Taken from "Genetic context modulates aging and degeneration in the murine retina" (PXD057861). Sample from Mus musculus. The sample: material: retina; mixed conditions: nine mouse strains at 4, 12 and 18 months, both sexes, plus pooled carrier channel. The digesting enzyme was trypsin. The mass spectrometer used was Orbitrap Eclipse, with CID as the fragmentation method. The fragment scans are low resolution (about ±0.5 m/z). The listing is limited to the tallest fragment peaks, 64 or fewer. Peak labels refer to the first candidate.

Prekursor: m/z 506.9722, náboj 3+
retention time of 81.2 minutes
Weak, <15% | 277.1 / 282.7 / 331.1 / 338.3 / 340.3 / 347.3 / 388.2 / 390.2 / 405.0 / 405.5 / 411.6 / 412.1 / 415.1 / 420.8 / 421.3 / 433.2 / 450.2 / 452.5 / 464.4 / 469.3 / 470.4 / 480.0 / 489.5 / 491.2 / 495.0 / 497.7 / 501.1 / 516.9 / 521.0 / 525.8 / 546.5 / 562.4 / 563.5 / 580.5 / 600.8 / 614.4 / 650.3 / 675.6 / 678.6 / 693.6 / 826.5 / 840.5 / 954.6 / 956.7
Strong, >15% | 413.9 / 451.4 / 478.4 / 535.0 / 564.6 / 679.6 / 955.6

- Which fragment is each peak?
  y3 (693.6), y3++ (347.3), y4 (840.5), y4++ (420.8), b3 (580.5), b4 (679.6), b5 (826.5), b5++ (413.9), b6 (955.6), b6++ (478.4), b7++ (535.0), b6-H2O++ (469.3), y1 or a2 (451.4), y2 or y7++ (564.6), b6 isotope (956.7)

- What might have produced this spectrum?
  * (+304.21)-SSTVFELK(+304.21), very strong, 99%

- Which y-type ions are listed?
  y3 and y4.

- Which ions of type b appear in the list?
  b3, b4, b5, b6 and b7.

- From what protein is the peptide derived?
  Elongin-B (Elob, P62869), residues 21 to 28.